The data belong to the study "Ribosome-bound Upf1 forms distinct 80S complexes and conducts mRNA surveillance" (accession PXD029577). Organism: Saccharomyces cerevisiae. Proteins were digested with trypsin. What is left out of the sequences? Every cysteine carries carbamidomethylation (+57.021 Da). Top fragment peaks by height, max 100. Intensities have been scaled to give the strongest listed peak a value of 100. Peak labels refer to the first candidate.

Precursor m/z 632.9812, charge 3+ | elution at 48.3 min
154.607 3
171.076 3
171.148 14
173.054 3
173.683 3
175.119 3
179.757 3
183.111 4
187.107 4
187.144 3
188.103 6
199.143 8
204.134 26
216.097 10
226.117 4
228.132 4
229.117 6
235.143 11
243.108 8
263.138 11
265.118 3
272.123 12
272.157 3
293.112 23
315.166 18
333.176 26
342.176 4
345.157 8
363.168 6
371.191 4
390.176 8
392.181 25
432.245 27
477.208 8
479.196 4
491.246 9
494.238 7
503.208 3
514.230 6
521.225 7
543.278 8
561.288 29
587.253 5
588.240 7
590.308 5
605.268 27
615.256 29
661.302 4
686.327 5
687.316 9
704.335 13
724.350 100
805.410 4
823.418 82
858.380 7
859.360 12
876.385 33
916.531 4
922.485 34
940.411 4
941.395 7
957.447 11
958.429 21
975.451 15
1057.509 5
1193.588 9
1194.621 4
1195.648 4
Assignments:
ion	m/z
y2 +GK	204.134
y3 +E	333.176
y4 +V	432.245
y5 +E	561.288
y6 +Y	724.350
y7 +V	823.418
y8 +V	922.485
b2 +NT	216.097
b3 +F	363.168
b4 +N	477.208
b5 +Q	605.268
b6 +V	704.335
b8 +GD	876.385
b9 +V	975.451
y2-NH3	187.107
y3-H2O	315.166
y5-H2O	543.278
y7-H2O	805.410
b3-H2O	345.157
b5-H2O	587.253
b5-NH3	588.240
b6-H2O	686.327
b8-H2O	858.380
b8-NH3	859.360
b9-H2O	957.447
b9-NH3	958.429
a2	188.103
int VV-CO	171.148
int GD	173.054
int VV	199.143
int QV	228.132
int EV	229.117
int VY-CO	235.143
int NQ	243.108
int VY	263.138
int YE-CO	265.118
int VGD	272.123
int YE	293.112
int NQV	342.176
int VGDV	371.191
int FNQ	390.176
int VYE	392.181
int VVYE	491.246
int YEVE	521.225
Sequence: NTFNQVGDVVVYEVEGK
P(correct): 99%
Close rivals: -
Mods: none | Monoisotopic mass: 1895.9265 Da | Precursor mass error: -2.5 ppm | Intensity explained: 84% | Protein: Signal peptidase complex catalytic subunit SEC11 (SEC11, P15367) | Location: 61-77 | Organism: Saccharomyces cerevisiae